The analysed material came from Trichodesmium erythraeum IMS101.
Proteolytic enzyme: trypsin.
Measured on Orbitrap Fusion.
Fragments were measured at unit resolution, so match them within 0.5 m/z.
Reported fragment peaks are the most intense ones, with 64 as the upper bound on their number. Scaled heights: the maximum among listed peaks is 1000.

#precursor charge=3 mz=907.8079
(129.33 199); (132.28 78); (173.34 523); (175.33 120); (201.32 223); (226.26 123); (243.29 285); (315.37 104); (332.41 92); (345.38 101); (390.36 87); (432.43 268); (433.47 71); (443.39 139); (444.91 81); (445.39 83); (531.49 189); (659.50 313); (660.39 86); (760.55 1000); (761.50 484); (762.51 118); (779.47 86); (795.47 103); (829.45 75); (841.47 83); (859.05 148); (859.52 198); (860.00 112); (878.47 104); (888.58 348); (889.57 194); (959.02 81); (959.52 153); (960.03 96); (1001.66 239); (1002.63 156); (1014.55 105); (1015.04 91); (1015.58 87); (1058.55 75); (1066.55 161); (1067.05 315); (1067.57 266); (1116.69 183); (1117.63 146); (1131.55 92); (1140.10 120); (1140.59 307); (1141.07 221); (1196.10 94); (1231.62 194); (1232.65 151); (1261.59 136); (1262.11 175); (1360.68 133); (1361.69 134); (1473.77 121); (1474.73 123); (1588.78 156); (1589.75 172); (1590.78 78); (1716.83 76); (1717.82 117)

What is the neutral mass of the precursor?
2720.402 Da, i.e. (m/z − 1.00728) × 3.

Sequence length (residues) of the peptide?
Its length is 24 residues.

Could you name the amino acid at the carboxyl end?
That is arginine (R).

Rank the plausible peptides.
TVNQFSQSIKDLEDDLKTQVSAVR, very strong, 99%

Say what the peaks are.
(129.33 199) none; (132.28 78) none; (173.34 523) a2 or y3^2+; (175.33 120) y1; (201.32 223) b2; (226.26 123) none; (243.29 285) none; (315.37 104) b3; (332.41 92) none; (345.38 101) y3; (390.36 87) none; (432.43 268) y4; (433.47 71) y4 isotope; (443.39 139) b4; (444.91 81) y8^2+; (445.39 83) none; (531.49 189) y5; (659.50 313) y6; (660.39 86) none; (760.55 1000) y7; (761.50 484) y7 isotope; (762.51 118) none; (779.47 86) none; (795.47 103) none; (829.45 75) none; (841.47 83) y22^3+; (859.05 148) y15^2+; (859.52 198) none; (860.00 112) none; (878.47 104) none; (888.58 348) y8; (889.57 194) y8 isotope; (959.02 81) none; (959.52 153) y17^2+; (960.03 96) none; (1001.66 239) y9; (1002.63 156) y9 isotope; (1014.55 105) none; (1015.04 91) none; (1015.58 87) none; (1058.55 75) y19-NH3^2+; (1066.55 161) none; (1067.05 315) y19^2+; (1067.57 266) none; (1116.69 183) y10; (1117.63 146) y10 isotope; (1131.55 92) none; (1140.10 120) none; (1140.59 307) y20^2+; (1141.07 221) none; (1196.10 94) none; (1231.62 194) y11 or b11-NH3; (1232.65 151) none; (1261.59 136) y22^2+; (1262.11 175) none; (1360.68 133) y12; (1361.69 134) b12; (1473.77 121) y13; (1474.73 123) y13 isotope; (1588.78 156) y14; (1589.75 172) y14 isotope; (1590.78 78) none; (1716.83 76) y15; (1717.82 117) none